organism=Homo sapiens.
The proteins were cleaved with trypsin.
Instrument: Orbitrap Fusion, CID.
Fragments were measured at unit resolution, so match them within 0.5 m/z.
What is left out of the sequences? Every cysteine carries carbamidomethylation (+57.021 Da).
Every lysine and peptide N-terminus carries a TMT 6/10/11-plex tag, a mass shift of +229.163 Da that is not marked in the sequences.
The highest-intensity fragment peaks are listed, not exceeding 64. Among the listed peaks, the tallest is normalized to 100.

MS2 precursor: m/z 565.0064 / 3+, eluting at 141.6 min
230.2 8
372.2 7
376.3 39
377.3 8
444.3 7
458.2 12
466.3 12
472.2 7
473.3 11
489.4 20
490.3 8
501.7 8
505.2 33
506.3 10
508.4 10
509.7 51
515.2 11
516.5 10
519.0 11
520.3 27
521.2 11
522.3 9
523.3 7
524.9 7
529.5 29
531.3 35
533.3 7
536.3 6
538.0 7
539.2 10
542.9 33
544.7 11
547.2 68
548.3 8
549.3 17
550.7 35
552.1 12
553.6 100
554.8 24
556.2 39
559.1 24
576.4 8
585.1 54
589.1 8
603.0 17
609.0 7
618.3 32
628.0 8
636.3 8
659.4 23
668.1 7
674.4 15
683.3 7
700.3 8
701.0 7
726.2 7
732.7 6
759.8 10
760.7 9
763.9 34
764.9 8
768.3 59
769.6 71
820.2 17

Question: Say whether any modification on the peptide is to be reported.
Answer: No.

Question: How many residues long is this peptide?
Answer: It has 10 residues.

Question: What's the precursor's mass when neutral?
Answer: 1691.997 Da, the result of (m/z minus 1.00728) times 3.

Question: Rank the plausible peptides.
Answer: {"LDREISNFLK": 0.98}

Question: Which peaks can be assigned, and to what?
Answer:
372.2 b4(2+)
376.3 y1
377.3 y1 M+1
458.2 b2
489.4 y2
490.3 y2 M+1
520.3 b7-H2O(2+)
529.5 b7(2+)
559.1 precursor-H2O(3+)
603.0 b8(2+)
618.3 y8(2+) or y3-H2O
636.3 y3
659.4 b9(2+)

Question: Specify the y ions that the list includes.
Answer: y1, y2 and y3.

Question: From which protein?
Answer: Oxysterol-binding protein-related protein 1 (OSBPL1A, Q9BXW6), residues 373 to 382.

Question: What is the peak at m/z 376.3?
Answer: You are looking at y1 at m/z 376.3, which corresponds to the last residue (K), charge 1+.